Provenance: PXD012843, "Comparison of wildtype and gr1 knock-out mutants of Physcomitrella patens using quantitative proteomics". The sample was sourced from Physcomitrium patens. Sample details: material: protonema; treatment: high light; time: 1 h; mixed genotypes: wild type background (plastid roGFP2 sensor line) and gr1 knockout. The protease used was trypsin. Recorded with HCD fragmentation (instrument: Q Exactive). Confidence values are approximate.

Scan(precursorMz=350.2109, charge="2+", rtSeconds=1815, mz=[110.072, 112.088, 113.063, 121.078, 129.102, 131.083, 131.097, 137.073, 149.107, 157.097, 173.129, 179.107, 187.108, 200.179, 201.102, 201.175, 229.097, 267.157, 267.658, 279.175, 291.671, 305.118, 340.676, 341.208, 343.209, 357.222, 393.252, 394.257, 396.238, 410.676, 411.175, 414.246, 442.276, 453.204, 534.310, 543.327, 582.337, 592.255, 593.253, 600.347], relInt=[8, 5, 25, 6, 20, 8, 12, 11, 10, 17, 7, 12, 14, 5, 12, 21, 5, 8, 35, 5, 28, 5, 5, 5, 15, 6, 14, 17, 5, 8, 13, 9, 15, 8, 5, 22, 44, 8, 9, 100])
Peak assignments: 600.35 y6+; 582.34 y6-H2O+; 291.67 y6-H2O++; 543.33 y5+; 129.10 a2+; 157.10 b2+; 442.28 y4+; 343.21 y3+; 187.11 y2+; 414.25 internal GTVR; 357.22 internal TVR; 341.21 precursor-H2O++; 112.09 Imm-R-NH3
Peptide: VGTVRPA [99%]
Modified residues: none | Elemental formula: C30H54N10O9 | Monoisotopic mass: 698.4075 Da | Intensity explained: 51% | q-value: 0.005 | Protein: Phosphate transporter (LOC112275027, A0A2K1IPB6) | Neutral mass: 698.407 Da | Specificity: one end was not made by the enzyme